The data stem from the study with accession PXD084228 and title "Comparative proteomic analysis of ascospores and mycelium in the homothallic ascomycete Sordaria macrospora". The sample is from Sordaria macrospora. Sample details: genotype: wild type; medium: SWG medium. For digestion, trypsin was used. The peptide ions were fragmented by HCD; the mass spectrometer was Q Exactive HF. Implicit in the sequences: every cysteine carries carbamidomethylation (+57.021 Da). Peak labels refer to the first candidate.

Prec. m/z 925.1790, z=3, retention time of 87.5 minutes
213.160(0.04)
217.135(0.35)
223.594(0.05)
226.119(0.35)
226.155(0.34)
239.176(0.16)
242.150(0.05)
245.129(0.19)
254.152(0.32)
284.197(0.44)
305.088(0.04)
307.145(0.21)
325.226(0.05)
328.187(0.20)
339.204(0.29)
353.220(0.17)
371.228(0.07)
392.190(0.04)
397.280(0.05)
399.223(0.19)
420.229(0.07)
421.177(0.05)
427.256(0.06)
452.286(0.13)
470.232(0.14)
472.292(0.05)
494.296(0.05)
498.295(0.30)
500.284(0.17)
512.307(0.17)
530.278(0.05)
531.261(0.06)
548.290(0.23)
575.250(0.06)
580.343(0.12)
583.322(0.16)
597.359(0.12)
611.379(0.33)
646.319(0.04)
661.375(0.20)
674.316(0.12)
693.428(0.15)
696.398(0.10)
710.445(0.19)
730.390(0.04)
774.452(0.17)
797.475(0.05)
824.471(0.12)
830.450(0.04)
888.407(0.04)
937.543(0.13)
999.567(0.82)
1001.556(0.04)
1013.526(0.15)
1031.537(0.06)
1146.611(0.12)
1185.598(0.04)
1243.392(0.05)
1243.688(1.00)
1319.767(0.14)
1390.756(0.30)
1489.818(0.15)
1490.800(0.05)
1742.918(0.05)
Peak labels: 307.15 = y2 +CK, 420.23 = y3 +I, 548.29 = y4 +Q, 661.38 = y5 +I, 774.45 = y6 +I, 999.57 = y8 +PQ, 500.28 = y8^2, 1243.69 = y10 +PF, 1390.76 = y11 +F, 1489.82 = y12 +V, 284.20 = b3 +LAV, 397.28 = b4 +I, 512.31 = b5 +D, 611.38 = b6 +V, 710.45 = b7 +V, 797.48 = b8 +S, 1031.54 = b10 +SM[Oxidation], 1185.60 = b12 +PG, 530.28 = y4-H2O, 531.26 = y4-NH3, 494.30 = b5-H2O, 1013.53 = b10-H2O, 213.16 = int(VI), 217.14 = int(FP-CO), 226.12 = int(PQ), 242.15 = int(QI), 245.13 = int(FP), 254.15 = int(PGV), 328.19 = int(VID), 339.20 = int(PQI), 353.22 = int(PGVV), 399.22 = int(AVID), 421.18 = int(VSSM[Oxidation]), 427.26 = int(VIDV), 452.29 = int(PQII), 580.34 = int(PQIIQ), 583.32 = int(PFPQI), 693.43 = int(PQIIQI)
Candidate: LAVIDVVSSM[Oxidation]PGVVFPFPQIIQICK (prob. 99%)
Modifications: oxidation on M10
Elemental formula: C129H209N29O34S2
Backbone bonds with an ion: 17 of 24
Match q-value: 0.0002
Protein: Aminotransferase class V domain-containing protein (SMACR_07302, A0A8S8ZNT8)
Residues: 187-211
Observed mass: 2772.515 Da
Order not fixed by the main ion series: L1-V3, S9-M10, P11-G12, P16-F17, P18-Q19, C24-K25